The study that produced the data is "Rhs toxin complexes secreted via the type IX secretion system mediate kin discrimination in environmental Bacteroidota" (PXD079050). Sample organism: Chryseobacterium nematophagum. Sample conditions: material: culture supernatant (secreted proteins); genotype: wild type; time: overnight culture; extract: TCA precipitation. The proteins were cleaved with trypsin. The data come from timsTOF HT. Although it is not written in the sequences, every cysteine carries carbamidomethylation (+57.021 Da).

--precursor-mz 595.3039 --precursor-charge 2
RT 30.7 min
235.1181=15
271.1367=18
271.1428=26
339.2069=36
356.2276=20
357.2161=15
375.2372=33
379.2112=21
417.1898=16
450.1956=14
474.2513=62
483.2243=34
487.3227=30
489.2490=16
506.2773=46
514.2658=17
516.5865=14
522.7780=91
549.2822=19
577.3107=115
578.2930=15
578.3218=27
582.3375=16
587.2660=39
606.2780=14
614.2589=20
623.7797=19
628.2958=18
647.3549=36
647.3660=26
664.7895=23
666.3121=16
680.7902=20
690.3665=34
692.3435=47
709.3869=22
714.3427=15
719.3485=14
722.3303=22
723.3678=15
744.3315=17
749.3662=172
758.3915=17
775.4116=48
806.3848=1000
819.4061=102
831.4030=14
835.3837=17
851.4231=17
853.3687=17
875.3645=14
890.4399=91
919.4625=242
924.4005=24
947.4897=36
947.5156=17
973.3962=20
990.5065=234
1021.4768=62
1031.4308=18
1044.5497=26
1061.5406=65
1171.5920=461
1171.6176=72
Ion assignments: 375.2372 y3, 506.2773 y4, 577.3107 y5, 692.3435 y6, 749.3662 y7, 806.3848 y8, 919.4625 y9, 990.5065 y10, 1061.5406 y11, 271.1428 b3, 489.2490 y4-NH3, 666.3121 b8-H2O
Peptide candidates:
1. QAALGGDAMSIR | 0.99
PTMs: none
Precursor error: +1.0 ppm
Intensity explained: 51%
Bonds covered: 9 of 11